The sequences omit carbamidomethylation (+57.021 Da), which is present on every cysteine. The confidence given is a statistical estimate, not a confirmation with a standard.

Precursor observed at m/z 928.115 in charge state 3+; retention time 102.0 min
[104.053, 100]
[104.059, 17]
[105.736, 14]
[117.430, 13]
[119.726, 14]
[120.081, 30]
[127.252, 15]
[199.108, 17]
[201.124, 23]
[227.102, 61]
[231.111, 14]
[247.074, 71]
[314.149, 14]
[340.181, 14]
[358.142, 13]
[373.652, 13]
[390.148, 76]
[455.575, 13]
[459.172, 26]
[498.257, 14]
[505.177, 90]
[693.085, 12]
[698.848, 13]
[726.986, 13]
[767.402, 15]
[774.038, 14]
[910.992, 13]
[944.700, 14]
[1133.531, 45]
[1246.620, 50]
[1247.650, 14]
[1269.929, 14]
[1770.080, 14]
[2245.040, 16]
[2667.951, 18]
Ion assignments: 104.053 -> M immonium, 120.081 -> F immonium, 199.108 -> PE-CO internal, 201.124 -> SL internal, 227.102 -> PE internal, 231.111 -> a2, 247.074 -> MD internal, 358.142 -> PEM internal, 390.148 -> b3, 505.177 -> b4, 1133.531 -> y9, 1246.620 -> y10
Top hit: (pyro)-QFMDIFSLPEMTLLSCVNEHFLK
Chance of being right: 0.60
Alternative assignments: none close
Neutral mass: 2781.323 Da

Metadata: Organism of origin: Mus musculus. Recorded for this sample: strain: C57BL/6J; material: hippocampus; time: 7 days after status epilepticus induction. Digestion of the proteins employed trypsin. Instrument: Q Exactive.